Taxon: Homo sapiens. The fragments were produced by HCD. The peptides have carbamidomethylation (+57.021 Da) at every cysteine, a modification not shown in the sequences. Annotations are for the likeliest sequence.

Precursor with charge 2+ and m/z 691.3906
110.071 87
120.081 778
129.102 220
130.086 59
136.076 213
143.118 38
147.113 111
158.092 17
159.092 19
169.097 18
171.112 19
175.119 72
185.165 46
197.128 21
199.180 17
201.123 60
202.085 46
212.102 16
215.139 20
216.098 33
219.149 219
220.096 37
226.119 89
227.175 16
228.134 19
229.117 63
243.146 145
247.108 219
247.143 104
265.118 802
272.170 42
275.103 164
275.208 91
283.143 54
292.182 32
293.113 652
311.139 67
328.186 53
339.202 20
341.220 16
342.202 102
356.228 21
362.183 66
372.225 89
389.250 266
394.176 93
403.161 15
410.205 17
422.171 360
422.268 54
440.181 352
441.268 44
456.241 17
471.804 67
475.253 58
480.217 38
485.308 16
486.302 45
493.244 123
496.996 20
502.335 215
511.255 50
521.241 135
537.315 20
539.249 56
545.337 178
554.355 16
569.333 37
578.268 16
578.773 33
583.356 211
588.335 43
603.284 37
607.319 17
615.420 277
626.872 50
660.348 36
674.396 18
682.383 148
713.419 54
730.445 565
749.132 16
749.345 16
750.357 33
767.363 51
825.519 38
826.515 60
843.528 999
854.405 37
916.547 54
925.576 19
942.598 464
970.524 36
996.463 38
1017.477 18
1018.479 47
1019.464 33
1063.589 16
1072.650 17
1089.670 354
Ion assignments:
843.528,y7
265.118,a2
120.081,immonium F
293.113,b2
730.445,y6
942.598,y8
422.171,b3-H2O
1089.670,y9
440.181,b3
615.420,y5
389.250,y3
129.102,y1-H2O
219.149,int(FV-CO)
502.335,y4
136.076,immonium Y
545.337,y9²⁺
275.103,b2-H2O
682.383,parent-H2O²⁺
243.146,int(NK)
521.241,b4-H2O
147.113,y1
247.143,int(FV)
342.202,int(LDI)
275.208,y2
372.225,y3-NH3
471.804,y8²⁺
311.139,int(YF)
229.117,int(LD)
201.123,int(LD-CO)
130.086,y1-NH3
475.253,int(FVLD)
539.249,b4
283.143,int(YF-CO)
713.419,y6-NH3
422.268,y7²⁺
328.186,int(VLD)
767.363,b6
626.872,y10²⁺
511.255,a4
441.268,int(VLDI)
825.519,y7-H2O
356.228,int(INK)
925.576,y8-NH3
228.134,int(IN)
199.180,int(II-CO)
1072.650,y9-NH3
410.205,int(YFV)
485.308,y4-NH3
227.175,int(II)
341.220,int(IIN)
749.345,b6-H2O
Proposed sequence: EYFVLDIINKK [confident, 99%]
Theoretical neutral mass: 1380.7653 Da | Intensity explained: 81% | Protein match: Protocadherin alpha-10 (PCDHA10, Q9Y5I2) | Protein positions: 175-185 | Taxon: Homo sapiens | Precursor neutral mass: 1380.767 Da | Order not shown by the fragments: none